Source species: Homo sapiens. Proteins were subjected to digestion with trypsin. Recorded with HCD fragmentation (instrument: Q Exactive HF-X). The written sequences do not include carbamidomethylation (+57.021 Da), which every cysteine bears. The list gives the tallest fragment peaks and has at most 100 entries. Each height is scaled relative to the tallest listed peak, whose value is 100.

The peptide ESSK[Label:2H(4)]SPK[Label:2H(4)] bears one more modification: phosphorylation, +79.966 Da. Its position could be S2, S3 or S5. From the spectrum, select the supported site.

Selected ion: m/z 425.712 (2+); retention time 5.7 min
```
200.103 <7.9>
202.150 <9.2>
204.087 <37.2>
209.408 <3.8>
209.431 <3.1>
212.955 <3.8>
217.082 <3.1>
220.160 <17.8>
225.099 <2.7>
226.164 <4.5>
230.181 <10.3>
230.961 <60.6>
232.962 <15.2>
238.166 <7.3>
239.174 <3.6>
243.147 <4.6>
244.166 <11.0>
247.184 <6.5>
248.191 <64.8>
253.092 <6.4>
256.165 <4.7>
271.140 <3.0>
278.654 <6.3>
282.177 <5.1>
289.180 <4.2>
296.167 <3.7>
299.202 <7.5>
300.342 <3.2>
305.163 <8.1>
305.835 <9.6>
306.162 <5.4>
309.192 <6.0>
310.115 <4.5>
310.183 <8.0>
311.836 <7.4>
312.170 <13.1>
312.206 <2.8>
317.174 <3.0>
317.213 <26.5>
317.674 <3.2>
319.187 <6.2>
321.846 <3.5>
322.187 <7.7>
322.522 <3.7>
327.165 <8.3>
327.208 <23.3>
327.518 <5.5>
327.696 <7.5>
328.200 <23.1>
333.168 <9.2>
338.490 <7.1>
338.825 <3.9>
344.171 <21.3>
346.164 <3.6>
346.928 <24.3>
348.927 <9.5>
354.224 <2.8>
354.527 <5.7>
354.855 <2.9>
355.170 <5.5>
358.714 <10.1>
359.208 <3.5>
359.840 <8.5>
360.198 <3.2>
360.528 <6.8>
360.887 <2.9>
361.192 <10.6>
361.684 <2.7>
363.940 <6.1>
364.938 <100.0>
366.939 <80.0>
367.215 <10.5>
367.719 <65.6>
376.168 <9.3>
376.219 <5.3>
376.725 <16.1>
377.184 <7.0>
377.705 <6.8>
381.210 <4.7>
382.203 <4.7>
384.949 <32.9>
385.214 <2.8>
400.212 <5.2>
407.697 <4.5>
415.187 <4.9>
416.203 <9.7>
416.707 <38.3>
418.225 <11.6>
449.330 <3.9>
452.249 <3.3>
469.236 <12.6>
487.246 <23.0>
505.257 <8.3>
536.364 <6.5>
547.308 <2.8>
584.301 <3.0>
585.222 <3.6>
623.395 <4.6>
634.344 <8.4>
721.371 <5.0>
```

Fits S5, not S3: y3+ at 415.187 and y4+ at 547.308. It is S5, and not S2, that fits y5++ at 317.674, y3+ at 415.187 and y5+ at 634.344. Site assignment: S5 (ESSK[Label:2H(4)]S[Phospho]PK[Label:2H(4)]).

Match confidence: 99%
What each peak is: 248.191 -> y2+; 415.187 -> y3+; 547.308 -> y4+; 634.344 -> y5+; 317.674 -> y5++; 721.371 -> y6+; 361.192 -> y6++; 217.082 -> b2+; 230.181 -> y2-H2O+; 317.213 -> y3-H3PO4+; 449.330 -> y4-H3PO4+; 536.364 -> y5-H3PO4+; 623.395 -> y6-H3PO4+; 312.206 -> y6-H3PO4++; 418.225 -> b4-H2O+; 505.257 -> b5-H3PO4+; 585.222 -> b5-H2O+; 376.725 -> parent-H3PO4++; 416.707 -> parent-H2O++